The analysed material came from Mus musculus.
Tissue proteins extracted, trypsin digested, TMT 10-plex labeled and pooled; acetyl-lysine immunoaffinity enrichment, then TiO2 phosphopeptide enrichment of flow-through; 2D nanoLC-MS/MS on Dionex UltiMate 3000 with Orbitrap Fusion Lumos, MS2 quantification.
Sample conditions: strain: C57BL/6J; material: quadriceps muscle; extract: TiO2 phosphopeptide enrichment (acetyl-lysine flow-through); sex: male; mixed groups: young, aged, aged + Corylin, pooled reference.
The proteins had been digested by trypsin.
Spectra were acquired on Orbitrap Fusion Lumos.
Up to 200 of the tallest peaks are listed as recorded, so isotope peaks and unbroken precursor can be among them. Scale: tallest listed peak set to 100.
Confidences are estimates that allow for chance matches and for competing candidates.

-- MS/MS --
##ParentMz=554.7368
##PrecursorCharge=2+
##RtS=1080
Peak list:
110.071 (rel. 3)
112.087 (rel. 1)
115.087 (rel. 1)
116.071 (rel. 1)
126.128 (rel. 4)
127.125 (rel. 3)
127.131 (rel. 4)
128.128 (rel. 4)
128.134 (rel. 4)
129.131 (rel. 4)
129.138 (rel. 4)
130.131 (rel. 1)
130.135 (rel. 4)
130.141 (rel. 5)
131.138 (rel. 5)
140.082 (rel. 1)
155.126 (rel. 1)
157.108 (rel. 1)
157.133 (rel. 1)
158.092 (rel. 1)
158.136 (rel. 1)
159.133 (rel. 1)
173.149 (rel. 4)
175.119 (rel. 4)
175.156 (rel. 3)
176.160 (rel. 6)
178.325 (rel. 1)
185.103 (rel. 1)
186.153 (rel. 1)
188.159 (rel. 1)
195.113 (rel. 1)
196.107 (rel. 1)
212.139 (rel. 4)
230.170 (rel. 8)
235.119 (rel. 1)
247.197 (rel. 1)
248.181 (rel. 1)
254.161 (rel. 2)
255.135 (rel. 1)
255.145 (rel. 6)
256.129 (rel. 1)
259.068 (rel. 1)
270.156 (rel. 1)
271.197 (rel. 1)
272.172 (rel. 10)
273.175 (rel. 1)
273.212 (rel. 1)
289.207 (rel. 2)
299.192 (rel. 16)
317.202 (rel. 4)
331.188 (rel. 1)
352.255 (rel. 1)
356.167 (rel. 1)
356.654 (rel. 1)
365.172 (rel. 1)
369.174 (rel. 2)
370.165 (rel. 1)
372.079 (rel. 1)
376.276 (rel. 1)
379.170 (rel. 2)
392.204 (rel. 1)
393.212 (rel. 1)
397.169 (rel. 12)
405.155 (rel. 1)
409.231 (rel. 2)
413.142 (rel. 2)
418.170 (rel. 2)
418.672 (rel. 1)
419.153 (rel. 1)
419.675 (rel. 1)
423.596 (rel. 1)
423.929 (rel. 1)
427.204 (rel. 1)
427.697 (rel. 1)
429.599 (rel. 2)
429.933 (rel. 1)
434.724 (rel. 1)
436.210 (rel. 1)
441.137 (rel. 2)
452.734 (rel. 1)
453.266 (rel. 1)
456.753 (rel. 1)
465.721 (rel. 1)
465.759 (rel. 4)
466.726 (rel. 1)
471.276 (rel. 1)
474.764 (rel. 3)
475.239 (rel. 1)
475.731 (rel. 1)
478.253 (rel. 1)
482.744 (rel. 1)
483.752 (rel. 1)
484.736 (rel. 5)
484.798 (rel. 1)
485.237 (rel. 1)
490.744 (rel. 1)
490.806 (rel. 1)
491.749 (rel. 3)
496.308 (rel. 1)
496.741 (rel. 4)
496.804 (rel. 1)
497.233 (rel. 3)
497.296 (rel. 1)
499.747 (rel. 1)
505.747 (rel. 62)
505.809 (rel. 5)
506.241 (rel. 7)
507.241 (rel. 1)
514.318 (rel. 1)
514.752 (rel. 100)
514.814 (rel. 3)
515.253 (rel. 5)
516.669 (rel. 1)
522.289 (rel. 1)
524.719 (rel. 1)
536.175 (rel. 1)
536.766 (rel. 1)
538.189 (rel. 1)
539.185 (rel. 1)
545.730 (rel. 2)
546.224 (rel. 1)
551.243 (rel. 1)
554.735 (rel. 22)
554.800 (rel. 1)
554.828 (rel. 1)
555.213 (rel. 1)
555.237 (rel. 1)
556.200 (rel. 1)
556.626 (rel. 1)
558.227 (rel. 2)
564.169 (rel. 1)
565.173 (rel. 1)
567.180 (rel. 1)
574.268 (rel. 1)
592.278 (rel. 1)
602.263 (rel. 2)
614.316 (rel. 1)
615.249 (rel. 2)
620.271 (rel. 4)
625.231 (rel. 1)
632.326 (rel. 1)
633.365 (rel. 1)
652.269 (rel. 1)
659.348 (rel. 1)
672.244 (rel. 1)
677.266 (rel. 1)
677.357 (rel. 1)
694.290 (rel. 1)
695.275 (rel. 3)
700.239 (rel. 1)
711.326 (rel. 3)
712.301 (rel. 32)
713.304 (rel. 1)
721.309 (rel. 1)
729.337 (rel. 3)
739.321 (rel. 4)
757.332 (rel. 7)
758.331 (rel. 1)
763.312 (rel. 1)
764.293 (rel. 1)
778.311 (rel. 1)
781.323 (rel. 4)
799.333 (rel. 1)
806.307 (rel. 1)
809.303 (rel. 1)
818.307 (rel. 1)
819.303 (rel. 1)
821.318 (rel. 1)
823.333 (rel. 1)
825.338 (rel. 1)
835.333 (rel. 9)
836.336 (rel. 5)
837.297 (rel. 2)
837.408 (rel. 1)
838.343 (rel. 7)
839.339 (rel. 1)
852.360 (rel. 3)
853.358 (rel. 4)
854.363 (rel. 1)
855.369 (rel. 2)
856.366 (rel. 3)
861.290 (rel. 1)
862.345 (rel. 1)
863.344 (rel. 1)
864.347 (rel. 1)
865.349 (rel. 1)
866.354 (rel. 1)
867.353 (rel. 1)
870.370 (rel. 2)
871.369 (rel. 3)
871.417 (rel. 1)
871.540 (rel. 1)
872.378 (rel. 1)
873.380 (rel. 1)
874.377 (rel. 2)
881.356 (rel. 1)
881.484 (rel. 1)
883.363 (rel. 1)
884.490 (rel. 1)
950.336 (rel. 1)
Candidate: (tmt)-S(ph)PGC(mmts)HPR
Chance of being right: 0.99
Elemental formula: C39[13C]4H71N13[15N]O14PS2; Precursor error: +2.9 ppm; Explained intensity: 43%; Bonds covered: 6 of 6; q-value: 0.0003; Measured neutral mass: 1107.459 Da
Identified fragments:
- Imm-H, 110.071
- Imm-R-NH3, 112.087
- reporter, 126.128
- reporter, 127.125
- reporter, 127.131
- reporter, 128.128
- reporter, 128.134
- reporter, 129.131
- reporter, 129.138
- reporter, 130.131
- reporter, 130.135
- reporter, 130.141
- reporter, 131.138
- y_1-H2O, 157.108
- y_1-NH3, 158.092
- y_1, 175.119
- whole tag, 230.170
- y_2-H2O, 254.161
- y_2-NH3, 255.145
- y_2, 272.172
- y_2 13C, 273.175
- y_6^2, 356.654
- a_1, 369.174
- b_5-H3PO4^2, 370.165
- y_3-NH3, 392.204
- b_1, 397.169
- y_3, 409.231
- b_5^2, 419.153
- internal-PGC(mmts)H, 441.137
- b_3-H3PO4, 453.266
- prec-H3PO4^2, 505.747
- internal-PGC(mmts)HP, 538.189
- prec-H2O^2, 545.730
- prec-NH3^2, 546.224
- b_3, 551.243
- prec^2, 554.735
- y_4, 558.227
- b_4-H3PO4, 602.263
- y_5, 615.249
- a_4, 672.244
- y_6-NH3, 695.275
- b_4, 700.239
- y_6, 712.301
- y_6 13C, 713.304
- b_5-H3PO4, 739.321
- a_5, 809.303
- b_5, 837.297